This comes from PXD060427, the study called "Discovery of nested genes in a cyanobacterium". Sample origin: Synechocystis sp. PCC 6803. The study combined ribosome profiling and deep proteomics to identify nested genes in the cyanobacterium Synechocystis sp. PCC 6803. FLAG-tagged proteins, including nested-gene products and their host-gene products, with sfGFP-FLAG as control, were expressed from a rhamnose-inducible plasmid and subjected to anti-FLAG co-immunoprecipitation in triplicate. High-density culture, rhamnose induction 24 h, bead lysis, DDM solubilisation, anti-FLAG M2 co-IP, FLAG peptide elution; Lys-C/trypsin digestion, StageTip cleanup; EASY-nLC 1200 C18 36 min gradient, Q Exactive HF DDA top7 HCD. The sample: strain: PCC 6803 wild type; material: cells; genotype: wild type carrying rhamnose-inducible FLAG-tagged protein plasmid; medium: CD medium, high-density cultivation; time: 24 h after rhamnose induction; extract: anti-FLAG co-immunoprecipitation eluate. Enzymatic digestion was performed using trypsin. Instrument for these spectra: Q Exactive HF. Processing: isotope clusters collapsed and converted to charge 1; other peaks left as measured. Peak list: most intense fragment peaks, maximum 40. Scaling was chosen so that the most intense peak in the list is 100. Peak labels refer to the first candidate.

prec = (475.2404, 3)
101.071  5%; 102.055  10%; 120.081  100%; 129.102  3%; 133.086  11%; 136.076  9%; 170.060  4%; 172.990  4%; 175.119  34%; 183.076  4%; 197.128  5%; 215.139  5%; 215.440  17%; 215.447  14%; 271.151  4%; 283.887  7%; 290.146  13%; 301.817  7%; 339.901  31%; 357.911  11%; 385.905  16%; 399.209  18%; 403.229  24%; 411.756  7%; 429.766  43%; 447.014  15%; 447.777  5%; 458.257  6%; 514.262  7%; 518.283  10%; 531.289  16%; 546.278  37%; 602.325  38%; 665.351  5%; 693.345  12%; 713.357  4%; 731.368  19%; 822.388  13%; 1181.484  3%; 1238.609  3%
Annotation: y1 +R 175.119, y2 +D 290.146, y3 +I 403.229, y4 +Q 531.289, y5 +A 602.325, y6 +E 731.368, b2 +NR 271.151, b3 +Q 399.209, b4 +F 546.278, b5 +F 693.345, b6 +E 822.388, y4-NH3 514.262, y6-H2O 713.357, a4 518.283, a5 665.351, Imm-Q 101.071, Imm-E 102.055, Imm-F 120.081
Assignment: NRQFFEAQIDR [very high, 99%]
Molecular formula: C62H94N20O19; Calculated monoisotopic mass: 1422.7004 Da; Mass error: -0.7 ppm; Share of listed intensity explained: 62%; Bond coverage: 9 of 10; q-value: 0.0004; Protein: Sll1734 protein (sll1734, P73393); Neutral mass: 1422.699 Da; Order not shown by the fragments: N1-R2